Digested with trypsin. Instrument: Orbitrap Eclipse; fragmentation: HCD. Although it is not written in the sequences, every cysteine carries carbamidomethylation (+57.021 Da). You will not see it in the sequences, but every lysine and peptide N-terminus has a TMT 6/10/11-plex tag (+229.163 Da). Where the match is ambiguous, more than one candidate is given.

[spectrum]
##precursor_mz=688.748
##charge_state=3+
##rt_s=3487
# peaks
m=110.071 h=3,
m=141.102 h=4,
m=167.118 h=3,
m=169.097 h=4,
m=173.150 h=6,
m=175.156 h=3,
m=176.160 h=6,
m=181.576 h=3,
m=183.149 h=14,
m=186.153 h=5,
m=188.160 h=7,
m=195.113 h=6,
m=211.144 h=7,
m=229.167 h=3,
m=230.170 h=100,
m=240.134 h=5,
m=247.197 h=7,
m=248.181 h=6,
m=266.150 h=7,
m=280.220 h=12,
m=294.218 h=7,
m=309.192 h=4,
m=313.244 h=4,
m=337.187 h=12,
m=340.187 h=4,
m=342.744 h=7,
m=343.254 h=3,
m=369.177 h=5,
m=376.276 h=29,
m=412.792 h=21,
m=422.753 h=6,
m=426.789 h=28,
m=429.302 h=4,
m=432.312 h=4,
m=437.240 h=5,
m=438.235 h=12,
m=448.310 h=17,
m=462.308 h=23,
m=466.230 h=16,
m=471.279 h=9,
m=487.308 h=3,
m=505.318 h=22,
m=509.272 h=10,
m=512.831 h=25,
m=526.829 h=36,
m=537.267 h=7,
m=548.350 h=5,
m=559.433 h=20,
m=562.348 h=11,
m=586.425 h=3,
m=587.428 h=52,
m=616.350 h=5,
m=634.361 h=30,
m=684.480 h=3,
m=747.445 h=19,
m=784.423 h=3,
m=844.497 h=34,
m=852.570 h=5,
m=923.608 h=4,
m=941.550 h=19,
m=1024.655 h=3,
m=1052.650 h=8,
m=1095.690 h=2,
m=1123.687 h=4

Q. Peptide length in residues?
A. The peptide has 13 residues.

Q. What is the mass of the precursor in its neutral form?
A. It comes to 2063.222 Da, via (m/z − 1.00728) × 3.

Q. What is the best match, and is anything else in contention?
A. KPPAAEAPPLEEK
Confidence: 99%

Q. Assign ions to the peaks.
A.
141.102: int PA-CO
167.118: int PP-CO
169.097: int PA
183.149: int PL-CO
195.113: int PP
211.144: int PL
230.170: cleaved tag
240.134: int PAA
266.150: int PPA
294.218: b1++
337.187: int PPAA
340.187: int PLE
342.744: b2++
369.177: int PAAE
376.276: y1
422.753: y5++
426.789: b4++
437.240: int PPLE
462.308: b5++
466.230: int PPAAE
471.279: y6++
487.308: y2-H2O
505.318: y2
526.829: b6++
537.267: int PPAAEA
559.433: a1
562.348: b7++
587.428: b1
616.350: y3-H2O
634.361: y3
684.480: b2
747.445: y4
844.497: y5
852.570: b4
923.608: b5
941.550: y6
1024.655: a6
1052.650: b6
1095.690: a7
1123.687: b7

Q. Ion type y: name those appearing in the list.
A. y1, y2, y3, y4, y5 and y6.

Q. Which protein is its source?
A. Protein piccolo (Pclo, Q9QYX7), residues 1163 to 1175.